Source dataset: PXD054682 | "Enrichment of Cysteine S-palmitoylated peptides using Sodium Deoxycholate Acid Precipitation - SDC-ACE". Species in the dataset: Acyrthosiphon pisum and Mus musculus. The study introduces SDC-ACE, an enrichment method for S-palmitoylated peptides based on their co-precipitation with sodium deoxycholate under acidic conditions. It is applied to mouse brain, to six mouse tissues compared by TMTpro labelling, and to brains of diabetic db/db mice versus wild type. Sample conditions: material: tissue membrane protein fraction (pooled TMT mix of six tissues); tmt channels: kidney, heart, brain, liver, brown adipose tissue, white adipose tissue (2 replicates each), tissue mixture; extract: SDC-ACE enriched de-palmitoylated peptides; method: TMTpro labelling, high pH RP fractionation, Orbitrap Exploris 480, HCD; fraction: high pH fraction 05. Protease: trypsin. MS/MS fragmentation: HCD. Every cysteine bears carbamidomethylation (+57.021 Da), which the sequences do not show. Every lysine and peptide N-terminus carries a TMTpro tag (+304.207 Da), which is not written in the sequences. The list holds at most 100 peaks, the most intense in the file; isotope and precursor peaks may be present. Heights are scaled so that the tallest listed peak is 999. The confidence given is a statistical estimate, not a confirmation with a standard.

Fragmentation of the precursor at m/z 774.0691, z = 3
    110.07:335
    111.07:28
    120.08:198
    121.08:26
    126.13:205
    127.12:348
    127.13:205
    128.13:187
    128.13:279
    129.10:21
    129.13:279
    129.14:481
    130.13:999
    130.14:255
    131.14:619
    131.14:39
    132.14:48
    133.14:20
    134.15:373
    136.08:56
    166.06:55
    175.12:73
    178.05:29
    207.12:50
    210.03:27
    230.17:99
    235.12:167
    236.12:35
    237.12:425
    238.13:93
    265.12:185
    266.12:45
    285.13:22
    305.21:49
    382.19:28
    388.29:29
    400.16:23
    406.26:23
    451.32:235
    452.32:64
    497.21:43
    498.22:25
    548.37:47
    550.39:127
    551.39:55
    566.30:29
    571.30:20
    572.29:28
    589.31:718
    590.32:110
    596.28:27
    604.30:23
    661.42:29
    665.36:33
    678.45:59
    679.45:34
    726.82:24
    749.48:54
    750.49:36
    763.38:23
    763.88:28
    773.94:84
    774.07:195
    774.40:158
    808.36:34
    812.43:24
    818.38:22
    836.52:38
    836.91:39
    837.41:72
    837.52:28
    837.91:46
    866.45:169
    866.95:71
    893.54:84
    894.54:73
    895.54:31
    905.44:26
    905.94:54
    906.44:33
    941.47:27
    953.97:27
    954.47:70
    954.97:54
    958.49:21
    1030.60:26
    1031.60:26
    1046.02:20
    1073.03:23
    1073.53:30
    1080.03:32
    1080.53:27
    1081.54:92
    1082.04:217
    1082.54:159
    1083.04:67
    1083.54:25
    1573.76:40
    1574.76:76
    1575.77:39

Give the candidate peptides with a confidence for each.
TCVFEKENDPSVMR
Estimated confidence: 0.99

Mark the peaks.
120.08: imm. F
121.08: imm. F+i
126.13: reporter
127.12: reporter
127.13: reporter
128.13: reporter
128.13: reporter
129.13: reporter
129.14: reporter
130.13: reporter
130.14: reporter
131.14: reporter
131.14: reporter
132.14: reporter
133.14: reporter
134.15: reporter
175.12: y_1
305.21: tag ion
406.26: b_1
566.30: b_2
571.30: y_5-H2O
572.29: y_5-NH3
589.31: y_5
590.32: y_5+i
665.36: b_3
774.07: parent(3+)
774.40: parent(3+)+i
812.43: b_4
818.38: y_7
866.45: b_9(2+)
866.95: b_9(2+)+i
941.47: b_5
958.49: b_11(2+)

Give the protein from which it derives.
Acetyl-CoA carboxylase 1 (Acaca, Q5SWU9, Mus musculus), residues 741 to 754.

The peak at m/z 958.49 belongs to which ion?
The peak at m/z 958.49 is the ion b_11(2+), which here means the first 11 residues (TCVFEKENDPS), charge 2+.